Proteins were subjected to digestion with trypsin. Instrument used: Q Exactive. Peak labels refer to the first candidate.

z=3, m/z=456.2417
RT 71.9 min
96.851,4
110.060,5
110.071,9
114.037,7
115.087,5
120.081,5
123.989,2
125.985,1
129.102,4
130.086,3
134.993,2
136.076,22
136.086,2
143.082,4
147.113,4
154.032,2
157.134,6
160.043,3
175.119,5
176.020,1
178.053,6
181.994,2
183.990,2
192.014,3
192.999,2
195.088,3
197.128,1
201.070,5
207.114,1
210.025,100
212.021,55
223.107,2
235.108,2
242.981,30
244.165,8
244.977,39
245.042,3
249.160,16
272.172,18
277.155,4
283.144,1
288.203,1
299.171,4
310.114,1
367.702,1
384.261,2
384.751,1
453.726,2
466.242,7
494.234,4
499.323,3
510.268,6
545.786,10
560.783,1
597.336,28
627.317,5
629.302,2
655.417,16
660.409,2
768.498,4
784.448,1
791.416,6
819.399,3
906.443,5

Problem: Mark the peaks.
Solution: [(110.071, "Imm-H"), (136.076, "Imm-Y"), (175.119, "y1"), (249.160, "a2"), (272.172, "y2"), (277.155, "b2"), (299.171, "y5++"), (310.114, "int(DGH)"), (367.702, "y6++"), (453.726, "y8++"), (510.268, "y9++"), (545.786, "y10++"), (597.336, "y5"), (627.317, "y11++"), (791.416, "y7"), (906.443, "y8")]

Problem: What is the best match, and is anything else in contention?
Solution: IYAIDGHPVEPR
P(correct): 99%

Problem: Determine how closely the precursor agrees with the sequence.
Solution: Theoretical m/z 456.2420; mass error -0.6 ppm.

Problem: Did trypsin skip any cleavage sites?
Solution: No site was missed.

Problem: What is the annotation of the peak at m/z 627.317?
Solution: At m/z 627.317: y11++, corresponding to the last 11 residues (YAIDGHPVEPR), charge 2+.